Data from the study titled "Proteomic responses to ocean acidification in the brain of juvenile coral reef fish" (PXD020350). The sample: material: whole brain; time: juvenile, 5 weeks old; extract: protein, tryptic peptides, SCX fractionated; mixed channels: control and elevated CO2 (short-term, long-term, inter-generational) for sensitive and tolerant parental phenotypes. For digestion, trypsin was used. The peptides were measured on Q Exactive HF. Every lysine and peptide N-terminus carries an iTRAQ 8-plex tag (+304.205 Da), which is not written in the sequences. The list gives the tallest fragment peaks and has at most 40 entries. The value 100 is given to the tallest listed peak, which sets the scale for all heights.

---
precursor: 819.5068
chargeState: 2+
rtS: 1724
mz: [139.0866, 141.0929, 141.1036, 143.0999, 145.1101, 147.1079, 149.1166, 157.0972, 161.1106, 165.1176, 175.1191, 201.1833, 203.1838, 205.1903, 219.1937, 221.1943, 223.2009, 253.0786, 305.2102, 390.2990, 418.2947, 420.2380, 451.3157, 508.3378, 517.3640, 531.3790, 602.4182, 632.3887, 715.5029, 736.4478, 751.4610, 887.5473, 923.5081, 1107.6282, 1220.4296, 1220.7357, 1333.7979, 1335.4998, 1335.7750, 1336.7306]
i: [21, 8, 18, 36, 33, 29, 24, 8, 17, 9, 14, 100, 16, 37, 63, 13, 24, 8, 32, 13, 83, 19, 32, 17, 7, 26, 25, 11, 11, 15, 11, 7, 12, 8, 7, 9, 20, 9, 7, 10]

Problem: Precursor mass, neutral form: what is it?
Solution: (m/z − 1.00728) × 2 = 1636.999 Da.

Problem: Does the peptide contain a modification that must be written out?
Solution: No modifications to list.

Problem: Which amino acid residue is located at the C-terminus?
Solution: It is lysine (K).

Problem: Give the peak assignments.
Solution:
y1 +K 451.3157
y2 +G 508.3378
y5 +SGV 751.4610
y7 +GD 923.5081
y9 +AL 1107.6282
b1 +L 418.2947
b2 +L 531.3790
b3 +A 602.4182
b4 +L 715.5029
b6 +GD 887.5473
a1 390.2990
cleaved tag 305.2102

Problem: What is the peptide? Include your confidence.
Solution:
  LLALGDSGVGK | near certain

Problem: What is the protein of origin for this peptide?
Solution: small monomeric GTPase (RAB27B, A0A3Q1EK25), residues 12 to 22; the same sequence is also encoded elsewhere (other genes: 1).

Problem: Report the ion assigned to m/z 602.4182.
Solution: The ion b3 gives the peak at m/z 602.4182; it corresponds to the first 3 residues (LLA), charge 1+.

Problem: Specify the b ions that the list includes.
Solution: b1, b2, b3, b4 and b6.